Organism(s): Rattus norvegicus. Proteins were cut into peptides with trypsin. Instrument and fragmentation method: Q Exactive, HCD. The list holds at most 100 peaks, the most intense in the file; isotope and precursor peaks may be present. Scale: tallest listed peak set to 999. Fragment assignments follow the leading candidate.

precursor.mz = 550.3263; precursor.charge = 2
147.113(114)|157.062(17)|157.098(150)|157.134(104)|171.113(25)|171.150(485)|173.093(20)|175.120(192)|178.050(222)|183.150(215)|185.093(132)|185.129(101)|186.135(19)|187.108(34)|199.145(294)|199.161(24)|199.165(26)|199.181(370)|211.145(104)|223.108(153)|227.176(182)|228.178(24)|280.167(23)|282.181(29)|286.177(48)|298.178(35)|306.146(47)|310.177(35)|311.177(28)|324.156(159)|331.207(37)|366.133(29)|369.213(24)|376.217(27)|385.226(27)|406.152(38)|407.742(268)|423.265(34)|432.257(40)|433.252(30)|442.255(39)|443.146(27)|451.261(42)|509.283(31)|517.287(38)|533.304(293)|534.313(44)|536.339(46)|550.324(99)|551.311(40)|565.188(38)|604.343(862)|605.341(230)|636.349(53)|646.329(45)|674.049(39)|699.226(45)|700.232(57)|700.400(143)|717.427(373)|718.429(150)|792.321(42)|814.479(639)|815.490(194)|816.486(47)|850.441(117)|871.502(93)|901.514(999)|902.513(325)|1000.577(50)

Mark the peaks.
175.120 [y1 +R]; 331.207 [y3 +GV]; 432.257 [y4 +T]; 533.304 [y5 +T]; 604.343 [y6 +A]; 717.427 [y7 +I]; 814.479 [y8 +P]; 407.742 [y8++]; 901.514 [y9 +S]; 451.261 [y9++]; 1000.577 [y10 +V]; 199.145 [b2 +VV]; 286.177 [b3 +S]; 700.400 [y7-NH3]; 442.255 [y9-H2O++]; 171.150 [a2]; 550.324 [prec++]; 157.098 [internal GV]; 157.134 [internal IA-CO]; 173.093 [internal AT]; 183.150 [internal PI-CO]; 185.093 [internal SP]; 185.129 [internal IA]; 187.108 [internal VS]; 211.145 [internal PI]; 280.167 [internal SPI-H2O]; 282.181 [internal PIA]; 298.178 [internal SPI]; 369.213 [internal SPIA]; 605.341 [y6 isotope]; 718.429 [y7 isotope]; 815.490 [y8 isotope]; 816.486 [y8 2nd isotope]; 902.513 [y9 isotope]

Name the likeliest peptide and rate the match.
VVSPIATTGVR (firm)

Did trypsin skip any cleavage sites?
Missed cleavages: none.

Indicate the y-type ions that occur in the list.
y1, y3, y4, y5, y6, y7, y8, y9 and y10.

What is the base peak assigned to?
The ion y9 gives the peak at m/z 901.514; it corresponds to the last 9 residues (SPIATTGVR), charge 1+.

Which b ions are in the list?
b2 and b3.